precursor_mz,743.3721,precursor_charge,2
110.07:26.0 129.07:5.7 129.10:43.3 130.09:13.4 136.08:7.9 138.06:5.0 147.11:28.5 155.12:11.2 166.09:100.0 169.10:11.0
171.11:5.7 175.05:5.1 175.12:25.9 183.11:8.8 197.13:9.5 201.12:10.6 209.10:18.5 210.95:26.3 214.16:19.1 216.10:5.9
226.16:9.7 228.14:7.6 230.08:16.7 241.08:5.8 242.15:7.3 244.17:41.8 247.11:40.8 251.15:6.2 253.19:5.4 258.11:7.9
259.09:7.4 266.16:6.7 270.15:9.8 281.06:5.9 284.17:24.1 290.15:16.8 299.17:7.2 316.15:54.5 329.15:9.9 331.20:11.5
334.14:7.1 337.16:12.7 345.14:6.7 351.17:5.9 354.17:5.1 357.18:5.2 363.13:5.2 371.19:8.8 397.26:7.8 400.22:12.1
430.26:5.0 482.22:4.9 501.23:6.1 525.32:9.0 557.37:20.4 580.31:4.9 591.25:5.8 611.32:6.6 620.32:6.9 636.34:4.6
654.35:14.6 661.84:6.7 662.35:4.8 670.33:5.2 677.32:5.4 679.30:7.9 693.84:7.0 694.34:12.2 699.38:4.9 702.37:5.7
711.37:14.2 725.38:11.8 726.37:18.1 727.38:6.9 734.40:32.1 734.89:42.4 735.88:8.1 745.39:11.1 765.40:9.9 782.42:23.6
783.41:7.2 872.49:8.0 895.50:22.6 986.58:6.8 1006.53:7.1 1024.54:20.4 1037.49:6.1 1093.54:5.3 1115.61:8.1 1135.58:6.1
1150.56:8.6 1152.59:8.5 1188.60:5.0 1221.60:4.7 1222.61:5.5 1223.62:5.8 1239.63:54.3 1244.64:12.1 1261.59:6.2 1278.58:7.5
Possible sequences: {"VM[Oxidation]SQEIQEQLHK": "99%"}
Precursor error: +0.2 ppm; Explained intensity: 37%; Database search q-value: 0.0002; Protein match: Cytoplasmic dynein 1 heavy chain 1 (DYNC1H1, Q14204); Protein's organism: Homo sapiens; Precursor neutral mass: 1484.730 Da
Labelled peaks:
- 110.07: imm(H)
- 129.10: y1-H2O
- 130.09: y1-NH3
- 147.11: y1
- 183.11: b2-CH4SO
- 247.11: b2
- 266.16: y2-H2O
- 270.15: b3-CH4SO
- 284.17: y2
- 334.14: b3
- 345.14: internal-SQE
- 363.13: internal-M[Oxidation]SQ
- 371.19: internal-QEI
- 397.26: y3
- 525.32: y4
- 591.25: b5
- 611.32: y10-H2O²⁺
- 620.32: y10²⁺
- 636.34: y5-H2O
- 654.35: y5
- 661.84: y11-CH4SO²⁺
- 670.33: b11²⁺
- 693.84: y11²⁺
- 711.37: prec-CH4SO²⁺
- 765.40: y6-NH3
- 782.42: y6
- 895.50: y7
- 1006.53: y8-H2O
- 1024.54: y8
- 1135.58: y9-NH3
- 1152.59: y9
- 1221.60: y10-H2O
- 1222.61: y10-NH3
- 1223.62: y10-NH3 isotope
- 1239.63: y10

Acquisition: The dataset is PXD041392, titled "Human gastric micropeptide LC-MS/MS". Organism: Homo sapiens. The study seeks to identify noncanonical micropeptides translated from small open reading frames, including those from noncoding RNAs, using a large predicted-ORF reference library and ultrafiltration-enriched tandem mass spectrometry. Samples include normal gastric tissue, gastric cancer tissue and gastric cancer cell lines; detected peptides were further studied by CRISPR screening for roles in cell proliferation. Tissue or cells lysed in urea/thiourea/CHAPS buffer, sequential ultrafiltration (30, 10, 3 kDa); 3–10 kDa and <3 kDa fractions trypsin digested; nano C18 LC, data-dependent MS/MS on Orbitrap, Mascot search against ORF library. Protease for the digest: trypsin. Spectra were acquired on Orbitrap Fusion Lumos.